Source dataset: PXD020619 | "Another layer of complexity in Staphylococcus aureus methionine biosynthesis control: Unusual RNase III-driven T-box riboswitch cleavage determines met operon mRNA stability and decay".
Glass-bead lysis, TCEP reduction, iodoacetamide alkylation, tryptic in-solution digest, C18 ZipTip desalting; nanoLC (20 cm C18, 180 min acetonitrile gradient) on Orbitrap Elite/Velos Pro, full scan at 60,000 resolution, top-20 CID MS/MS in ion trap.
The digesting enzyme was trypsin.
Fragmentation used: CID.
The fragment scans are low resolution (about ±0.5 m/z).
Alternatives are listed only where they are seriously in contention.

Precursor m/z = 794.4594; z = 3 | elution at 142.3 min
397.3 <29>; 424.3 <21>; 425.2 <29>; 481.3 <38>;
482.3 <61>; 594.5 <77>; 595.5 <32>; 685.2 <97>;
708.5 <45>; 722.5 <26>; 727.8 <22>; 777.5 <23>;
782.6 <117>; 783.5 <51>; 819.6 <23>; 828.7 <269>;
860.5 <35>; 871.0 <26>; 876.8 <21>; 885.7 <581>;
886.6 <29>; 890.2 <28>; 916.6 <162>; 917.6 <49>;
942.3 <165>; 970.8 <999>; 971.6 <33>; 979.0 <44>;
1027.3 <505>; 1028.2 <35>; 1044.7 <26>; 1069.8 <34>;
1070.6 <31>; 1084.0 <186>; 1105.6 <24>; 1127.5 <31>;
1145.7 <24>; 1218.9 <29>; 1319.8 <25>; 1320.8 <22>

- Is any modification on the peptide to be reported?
  No modification to report.

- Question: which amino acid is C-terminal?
  It is lysine (K).

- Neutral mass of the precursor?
  The value is 2380.356 Da, the product of (m/z − 1.00728) and 3.

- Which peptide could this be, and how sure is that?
  QSIIGINPNWLTKPILGEIFK
Assignment confidence: confident
Other contenders: n/a

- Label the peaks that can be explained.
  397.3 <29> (none); 424.3 <21> (b4-H2O); 425.2 <29> (b4-NH3); 481.3 <38> (b5-H2O);
482.3 <61> (none); 594.5 <77> (b6-H2O); 595.5 <32> (b6-H2O iso1); 685.2 <97> (y18 3+);
708.5 <45> (b7-H2O); 722.5 <26> (none); 727.8 <22> (none); 777.5 <23> (none);
782.6 <117> (none); 783.5 <51> (none); 819.6 <23> (none); 828.7 <269> (y14 2+);
860.5 <35> (none); 871.0 <26> (none); 876.8 <21> (none); 885.7 <581> (y15 2+);
886.6 <29> (none); 890.2 <28> (none); 916.6 <162> (y8); 917.6 <49> (y8 iso1);
942.3 <165> (y16 2+); 970.8 <999> (y17 2+); 971.6 <33> (none); 979.0 <44> (none);
1027.3 <505> (y18 2+); 1028.2 <35> (none); 1044.7 <26> (none); 1069.8 <34> (none);
1070.6 <31> (none); 1084.0 <186> (y19 2+); 1105.6 <24> (b10-H2O); 1127.5 <31> (none);
1145.7 <24> (y10); 1218.9 <29> (none); 1319.8 <25> (b12-H2O); 1320.8 <22> (b12-H2O iso1)

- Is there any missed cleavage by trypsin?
  No, none.

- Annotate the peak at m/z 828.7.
  The peak at m/z 828.7 is assigned to y14 2+, which represents the last 14 residues (PNWLTKPILGEIFK), charge 2+.